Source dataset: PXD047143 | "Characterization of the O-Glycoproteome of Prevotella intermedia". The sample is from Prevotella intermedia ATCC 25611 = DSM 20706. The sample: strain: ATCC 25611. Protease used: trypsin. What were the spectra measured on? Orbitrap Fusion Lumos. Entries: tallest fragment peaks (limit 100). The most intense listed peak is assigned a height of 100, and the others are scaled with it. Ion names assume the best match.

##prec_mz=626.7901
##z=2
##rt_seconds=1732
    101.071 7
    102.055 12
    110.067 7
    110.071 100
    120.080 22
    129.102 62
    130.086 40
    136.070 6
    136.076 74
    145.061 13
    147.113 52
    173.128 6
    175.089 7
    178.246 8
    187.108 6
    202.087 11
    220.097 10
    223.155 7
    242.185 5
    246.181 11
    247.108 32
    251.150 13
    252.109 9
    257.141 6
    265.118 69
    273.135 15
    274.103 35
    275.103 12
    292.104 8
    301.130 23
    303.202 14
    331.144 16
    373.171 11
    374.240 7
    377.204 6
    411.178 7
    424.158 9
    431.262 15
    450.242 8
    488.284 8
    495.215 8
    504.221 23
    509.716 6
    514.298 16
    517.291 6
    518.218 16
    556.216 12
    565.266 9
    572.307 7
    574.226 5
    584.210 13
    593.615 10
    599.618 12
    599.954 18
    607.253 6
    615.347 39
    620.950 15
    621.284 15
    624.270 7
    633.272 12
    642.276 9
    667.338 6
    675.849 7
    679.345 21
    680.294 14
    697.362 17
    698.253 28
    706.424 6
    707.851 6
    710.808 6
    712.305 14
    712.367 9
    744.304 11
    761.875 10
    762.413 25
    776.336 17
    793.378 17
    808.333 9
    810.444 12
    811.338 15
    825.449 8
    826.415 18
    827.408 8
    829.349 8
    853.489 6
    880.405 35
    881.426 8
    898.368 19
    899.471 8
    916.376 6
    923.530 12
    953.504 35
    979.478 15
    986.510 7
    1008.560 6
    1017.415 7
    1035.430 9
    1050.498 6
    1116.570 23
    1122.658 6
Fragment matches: y1 +K at 147.113, y3 +ET at 377.204, y5 +GM at 565.266, y6 +D at 680.294, y7 +I at 793.378, y8 +S at 880.405, y9 +V at 979.478, b2 +SG at 145.061, b3 +E at 274.103, b4 +V at 373.171, y1-H2O at 129.102, y1-NH3 at 130.086, imm(E) at 102.055
Shortlist:
  SGEVSIDGMETK (prob. 0.99)
Modified residues: none
Calculated mass: 1251.5653 Da
Backbone bonds with an ion: 8 of 11
Observed mass: 1251.566 Da
Order not shown by the fragments: S1-G2, G8-M9, E10-T11
Likely co-fragmented peptide: AMQIIDNHLAK, 2+, precursor 627.34. Ions: b3 at 331.144, y6 at 697.362, y7 at 810.444, y8 at 923.530